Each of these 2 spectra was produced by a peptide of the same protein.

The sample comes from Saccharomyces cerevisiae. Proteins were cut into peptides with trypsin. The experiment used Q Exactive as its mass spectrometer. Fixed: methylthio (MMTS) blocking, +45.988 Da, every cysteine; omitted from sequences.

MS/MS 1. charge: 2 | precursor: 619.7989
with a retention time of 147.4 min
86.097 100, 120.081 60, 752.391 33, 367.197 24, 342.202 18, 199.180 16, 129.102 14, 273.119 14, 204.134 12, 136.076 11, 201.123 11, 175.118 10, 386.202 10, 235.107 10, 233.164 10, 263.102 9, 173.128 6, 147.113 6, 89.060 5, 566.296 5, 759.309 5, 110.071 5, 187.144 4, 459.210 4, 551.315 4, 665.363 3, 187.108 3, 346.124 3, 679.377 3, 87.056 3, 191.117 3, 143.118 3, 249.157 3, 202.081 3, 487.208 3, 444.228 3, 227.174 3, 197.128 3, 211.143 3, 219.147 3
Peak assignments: 86.097 is immonium L/I | 87.056 is immonium N | 129.102 is y1-H2O | 136.076 is immonium Y | 147.113 is y1 | 173.128 is internal-IS-CO | 187.108 is y2-NH3 | 199.180 is internal-LI-CO | 201.123 is internal-IS | 202.081 is internal-SN | 204.134 is y2 | 227.174 is internal-LI | 273.119 is internal-SNA | 346.124 is a3 | 367.197 is y3 | 386.202 is internal-ISNA | 459.210 is a4 | 487.208 is b4 | 551.315 is y5 | 665.363 is y6 | 752.391 is y7 | 759.309 is b7
Putative peptide: [-17.0265]-QCLISNAIYGK
Reliability: 0.99
Alternative assignments: nothing close

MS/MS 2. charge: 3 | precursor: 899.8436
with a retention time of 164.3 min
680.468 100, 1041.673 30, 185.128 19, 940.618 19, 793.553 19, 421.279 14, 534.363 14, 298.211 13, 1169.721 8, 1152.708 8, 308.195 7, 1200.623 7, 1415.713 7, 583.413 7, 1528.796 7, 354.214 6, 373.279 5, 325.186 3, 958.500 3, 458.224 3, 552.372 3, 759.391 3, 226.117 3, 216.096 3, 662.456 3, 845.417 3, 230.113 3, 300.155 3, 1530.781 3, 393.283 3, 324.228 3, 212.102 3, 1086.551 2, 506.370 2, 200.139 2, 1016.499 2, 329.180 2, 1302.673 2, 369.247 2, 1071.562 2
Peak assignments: 185.128 is b2 | 212.102 is internal-QT-H2O | 216.096 is internal-TN | 226.117 is internal-PQ | 230.113 is internal-QT | 298.211 is b3 | 300.155 is internal-IAD | 308.195 is internal-LPP | 324.228 is internal-PLL | 329.180 is internal-TNL | 354.214 is internal-PQK | 369.247 is b4 | 373.279 is y3 | 421.279 is internal-LPPL | 458.224 is internal-ETNL | 534.363 is internal-PPLLL | 583.413 is y5 | 680.468 is y6 | 793.553 is y7 | 940.618 is y8 | 1041.673 is y9 | 1152.708 is y10-NH3 | 1169.721 is y10 | 1200.623 is b11 | 1415.713 is b13 | 1528.796 is b14
Putative peptide: LAIADSPQKFETNLQTFLPPLLLK
Reliability: 0.99
Alternative assignments: nothing close

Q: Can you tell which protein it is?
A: Proteasome component ECM29 (ECM29, P38737).